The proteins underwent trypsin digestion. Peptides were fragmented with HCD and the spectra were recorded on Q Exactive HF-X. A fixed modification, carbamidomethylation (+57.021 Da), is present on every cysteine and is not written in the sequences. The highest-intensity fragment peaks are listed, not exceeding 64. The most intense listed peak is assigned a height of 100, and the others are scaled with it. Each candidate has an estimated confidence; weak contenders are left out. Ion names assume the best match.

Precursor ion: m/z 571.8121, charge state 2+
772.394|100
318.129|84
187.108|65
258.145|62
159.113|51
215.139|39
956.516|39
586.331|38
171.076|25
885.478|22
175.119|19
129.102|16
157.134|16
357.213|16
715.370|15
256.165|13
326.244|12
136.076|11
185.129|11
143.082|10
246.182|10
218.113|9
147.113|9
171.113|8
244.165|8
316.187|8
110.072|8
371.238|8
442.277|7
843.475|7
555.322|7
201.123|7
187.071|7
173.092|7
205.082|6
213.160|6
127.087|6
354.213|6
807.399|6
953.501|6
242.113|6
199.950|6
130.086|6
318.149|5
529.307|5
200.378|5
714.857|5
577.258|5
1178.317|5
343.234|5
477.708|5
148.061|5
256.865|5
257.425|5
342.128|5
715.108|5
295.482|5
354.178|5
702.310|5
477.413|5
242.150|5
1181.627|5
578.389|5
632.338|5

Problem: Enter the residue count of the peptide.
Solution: Its length is 12 residues.

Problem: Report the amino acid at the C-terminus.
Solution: That is arginine (R).

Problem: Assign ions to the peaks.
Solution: 157.134: internal AL-CO; 159.113: a2; 171.113: internal VA; 175.119: y1; 185.129: internal AL; 187.071: internal GE; 187.108: b2; 242.150: internal ALG; 258.145: b3; 354.213: y3-NH3; 371.238: y3; 442.277: y4; 529.307: y5; 586.331: y6; 715.370: y7; 885.478: y9; 956.516: y10

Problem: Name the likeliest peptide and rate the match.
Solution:
#1 SVALGEGSAPVR, probability 99%

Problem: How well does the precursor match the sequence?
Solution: The error is +0.4 ppm relative to the theoretical m/z of 571.8118.